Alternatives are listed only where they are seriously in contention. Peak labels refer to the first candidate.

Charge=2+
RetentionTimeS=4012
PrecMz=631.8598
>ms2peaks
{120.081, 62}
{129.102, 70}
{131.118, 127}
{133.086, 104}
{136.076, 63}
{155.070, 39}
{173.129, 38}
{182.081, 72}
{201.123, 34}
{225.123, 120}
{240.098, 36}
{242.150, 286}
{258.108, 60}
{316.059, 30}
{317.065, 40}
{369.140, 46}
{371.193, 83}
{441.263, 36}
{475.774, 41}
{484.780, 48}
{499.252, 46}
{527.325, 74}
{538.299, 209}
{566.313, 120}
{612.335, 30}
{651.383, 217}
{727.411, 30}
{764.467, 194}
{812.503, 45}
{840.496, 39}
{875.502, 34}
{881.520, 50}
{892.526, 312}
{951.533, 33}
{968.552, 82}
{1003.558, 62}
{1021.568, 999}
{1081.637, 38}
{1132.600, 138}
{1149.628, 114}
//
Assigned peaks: 182.08: y1+, 538.30: y4+, 651.38: y5+, 764.47: y6+, 892.53: y7+, 1021.57: y8+, 1149.63: y9+, 242.15: b2+, 371.19: b3+, 499.25: b4+, 612.34: b5+, 881.52: b7+, 441.26: b7++, 968.55: b8+, 484.78: b8++, 1081.64: b9+, 875.50: y7-NH3+, 1003.56: y8-H2O+, 1132.60: y9-NH3+, 566.31: y9-H2O++, 225.12: b2-NH3+, 951.53: b8-NH3+, 475.77: b8-H2O++, 173.13: SL-CO internal, 201.12: SL internal, 240.10: QE-H2O internal, 258.11: QE internal, 136.08: immonium Y
Proposed peptide: IQEQLIRSLY
Conf.: high, 99%
Mods: none | Precursor mass error: +1.6 ppm | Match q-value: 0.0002 | Protein's organism: Homo sapiens | Observed mass: 1261.705 Da | Stretches of unproven order: none

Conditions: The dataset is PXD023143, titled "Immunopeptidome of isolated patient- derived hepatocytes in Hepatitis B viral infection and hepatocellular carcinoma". Taxon: Homo sapiens. The sample: extract: HLA-I bound peptides (immunoprecipitation). The peptides went into the measurement without being digested by a protease. How were the spectra acquired? On Orbitrap Fusion Lumos, using HCD.